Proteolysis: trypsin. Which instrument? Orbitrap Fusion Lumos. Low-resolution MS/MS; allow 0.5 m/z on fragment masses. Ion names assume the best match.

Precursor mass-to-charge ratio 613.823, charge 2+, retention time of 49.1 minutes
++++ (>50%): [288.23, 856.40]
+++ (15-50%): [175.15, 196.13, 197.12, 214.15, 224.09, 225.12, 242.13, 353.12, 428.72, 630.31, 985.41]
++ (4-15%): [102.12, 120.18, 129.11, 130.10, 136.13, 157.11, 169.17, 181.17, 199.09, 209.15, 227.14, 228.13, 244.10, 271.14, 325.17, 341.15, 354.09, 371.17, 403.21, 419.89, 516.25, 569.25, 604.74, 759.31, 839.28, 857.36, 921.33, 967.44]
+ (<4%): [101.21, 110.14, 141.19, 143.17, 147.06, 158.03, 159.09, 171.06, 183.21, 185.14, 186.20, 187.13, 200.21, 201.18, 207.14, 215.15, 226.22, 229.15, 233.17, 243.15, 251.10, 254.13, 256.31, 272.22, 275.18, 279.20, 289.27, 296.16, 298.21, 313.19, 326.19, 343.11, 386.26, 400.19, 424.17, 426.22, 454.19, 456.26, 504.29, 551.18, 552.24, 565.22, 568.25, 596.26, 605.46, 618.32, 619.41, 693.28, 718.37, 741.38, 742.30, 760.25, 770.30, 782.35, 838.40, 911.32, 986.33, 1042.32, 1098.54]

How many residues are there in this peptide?
10 residues.

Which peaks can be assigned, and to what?
- 175.15: y1 +R
- 288.23: y2 +L
- 403.21: y3 +D
- 516.25: y4 +L
- 630.31: y5 +N
- 759.31: y6 +E
- 856.40: y7 +P
- 428.72: y7++
- 985.41: y8 +E
- 1098.54: y9 +L
- 242.13: b2 +QL
- 371.17: b3 +E
- 157.11: y1-H2O
- 271.14: y2-NH3
- 386.26: y3-NH3
- 741.38: y6-H2O
- 838.40: y7-H2O
- 967.44: y8-H2O
- 224.09: b2-H2O
- 353.12: b3-H2O
- 693.28: b6-H2O
- 921.33: b8-H2O
- 214.15: a2
- 343.11: a3
- 569.25: a5
- 604.74: prec-H2O++
- 760.25: y6 iso1
- 857.36: y7 iso1
- 986.33: y8 iso1

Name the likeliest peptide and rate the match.
- QLEPENLDLR: confident

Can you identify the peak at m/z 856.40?
m/z 856.40 is due to y7, that is, the last 7 residues (PENLDLR), charge 1+.

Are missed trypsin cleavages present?
No, none.

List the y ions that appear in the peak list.
y1, y2, y3, y4, y5, y6, y7, y8 and y9.